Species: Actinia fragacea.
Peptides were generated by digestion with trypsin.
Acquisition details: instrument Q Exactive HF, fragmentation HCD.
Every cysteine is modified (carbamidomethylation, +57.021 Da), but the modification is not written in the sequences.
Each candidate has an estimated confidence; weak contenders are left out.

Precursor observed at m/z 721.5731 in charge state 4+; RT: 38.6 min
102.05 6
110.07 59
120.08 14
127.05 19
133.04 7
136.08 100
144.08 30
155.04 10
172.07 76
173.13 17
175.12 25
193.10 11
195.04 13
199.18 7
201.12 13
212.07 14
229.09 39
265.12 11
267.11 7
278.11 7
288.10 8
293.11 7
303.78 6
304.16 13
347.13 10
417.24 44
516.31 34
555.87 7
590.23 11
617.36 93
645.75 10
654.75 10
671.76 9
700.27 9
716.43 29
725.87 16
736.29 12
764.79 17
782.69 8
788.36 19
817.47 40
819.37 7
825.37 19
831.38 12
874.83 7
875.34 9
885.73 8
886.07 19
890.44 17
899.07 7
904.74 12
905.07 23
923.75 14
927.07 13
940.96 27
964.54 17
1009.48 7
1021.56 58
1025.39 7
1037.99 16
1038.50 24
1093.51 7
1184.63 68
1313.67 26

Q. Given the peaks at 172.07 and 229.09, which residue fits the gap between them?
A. The residue mass of glycine (G) is 57.02, which matches the gap of 57.02.

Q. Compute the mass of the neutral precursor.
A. Neutral mass: 2882.263 Da; formula: (m/z − 1.00728) × 4.

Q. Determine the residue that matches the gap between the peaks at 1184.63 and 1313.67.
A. Gap: 129.04 | Match: glutamate (E) | Residue mass: 129.04

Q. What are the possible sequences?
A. NGGYECQGHTGGSQHEYGFTVTVIER
Match confidence: firm
Competing matches: none found

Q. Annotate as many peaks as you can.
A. 175.12 y1, 304.16 y2, 417.24 y3, 516.31 y4, 617.36 y5, 716.43 y6, 817.47 y7, 964.54 y8, 1021.56 y9, 1184.63 y10, 1313.67 y11, 725.87 y12²⁺, 890.44 y16²⁺, 940.96 y17²⁺, 1009.48 y18²⁺, 1037.99 y19²⁺, 788.36 y21³⁺, 831.38 y22³⁺, 885.73 y23³⁺, 904.74 y24³⁺, 923.75 y25³⁺, 172.07 b2, 229.09 b3, 1093.51 y20-NH3²⁺, 155.04 b2-NH3, 212.07 b3-NH3, 1025.39 b19-NH3²⁺, 144.08 a2, 173.13 internal TV-CO, 201.12 internal TV, 265.12 internal YE-CO, 267.11 internal HE, 278.11 internal GGY, 293.11 internal YE, 102.05 imm E, 110.07 imm H, 120.08 imm F, 133.04 imm C(cam), 136.08 imm Y, 886.07 y23³⁺ M+1, 905.07 y24³⁺ M+1, 1038.50 y19²⁺ M+1

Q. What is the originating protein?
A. Uncharacterized protein LOC116305851 isoform X1 (LOC116305851, A0A6P8IWC8, Actinia tenebrosa), residues 96 to 121.

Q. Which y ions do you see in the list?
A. y1, y2, y3, y4, y5, y6, y7, y8, y9, y10, y11, y12, y16, y17, y18, y19, y21, y22, y23, y24 and y25.